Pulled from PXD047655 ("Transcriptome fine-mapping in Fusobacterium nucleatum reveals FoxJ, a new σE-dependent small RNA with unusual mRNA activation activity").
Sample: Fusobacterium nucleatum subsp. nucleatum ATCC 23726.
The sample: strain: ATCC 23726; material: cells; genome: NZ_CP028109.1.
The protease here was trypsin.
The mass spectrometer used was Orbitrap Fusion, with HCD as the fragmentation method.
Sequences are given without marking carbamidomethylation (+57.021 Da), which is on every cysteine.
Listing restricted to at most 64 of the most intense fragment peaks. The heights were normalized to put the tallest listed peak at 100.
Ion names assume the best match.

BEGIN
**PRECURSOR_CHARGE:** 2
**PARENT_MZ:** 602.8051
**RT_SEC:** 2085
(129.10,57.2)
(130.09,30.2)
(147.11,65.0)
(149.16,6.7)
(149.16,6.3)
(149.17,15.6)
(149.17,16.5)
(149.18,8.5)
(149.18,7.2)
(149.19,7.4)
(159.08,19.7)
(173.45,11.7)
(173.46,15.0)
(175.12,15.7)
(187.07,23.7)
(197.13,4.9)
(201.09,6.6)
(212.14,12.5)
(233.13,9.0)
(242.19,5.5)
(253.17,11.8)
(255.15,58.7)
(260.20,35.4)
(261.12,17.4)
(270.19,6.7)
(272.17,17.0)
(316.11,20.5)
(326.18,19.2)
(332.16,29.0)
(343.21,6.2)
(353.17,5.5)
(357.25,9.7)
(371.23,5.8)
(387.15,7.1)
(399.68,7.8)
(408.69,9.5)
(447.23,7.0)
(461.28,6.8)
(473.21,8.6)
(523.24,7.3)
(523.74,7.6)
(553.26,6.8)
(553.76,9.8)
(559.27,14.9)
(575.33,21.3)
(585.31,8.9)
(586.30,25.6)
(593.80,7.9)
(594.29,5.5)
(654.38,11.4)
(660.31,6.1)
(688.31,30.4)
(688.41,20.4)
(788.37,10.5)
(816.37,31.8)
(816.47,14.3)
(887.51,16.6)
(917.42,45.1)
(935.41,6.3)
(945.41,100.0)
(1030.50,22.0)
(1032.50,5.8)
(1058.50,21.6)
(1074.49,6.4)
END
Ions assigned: 129.10 = y1-H2O; 130.09 = y1-NH3; 147.11 = y1; 242.19 = y2-H2O; 253.17 = b2-NH3; 260.20 = y2; 270.19 = b2; 371.23 = y3-H2O; 399.68 = b6-H2O++; 408.69 = b6++; 473.21 = b7++; 559.27 = b4; 593.80 = precursor-H2O++; 594.29 = precursor-NH3++; 660.31 = a5; 688.31 = b5; 788.37 = a6; 816.37 = b6; 917.42 = a7; 935.41 = y7; 945.41 = b7; 1030.50 = a8; 1058.50 = b8; 1074.49 = y8-NH3
What it could be:
1. LRCEEQELK (confident)
Monoisotopic mass: 1203.5918 Da; Matched intensity: 50%; Bond coverage: 6 of 8; From protein: Fructose-1,6-bisphosphatase (glpX, D5RCD7); Taxon: Fusobacterium nucleatum
Further peaks fit a co-eluting peptide: DAEAQINASRK, 2+, precursor 601.81. Ions: 187.07 = b2; 316.11 = b3; 387.15 = b4; 461.28 = y4; 575.33 = y5; 688.41 = y6; 816.47 = y7; 887.51 = y8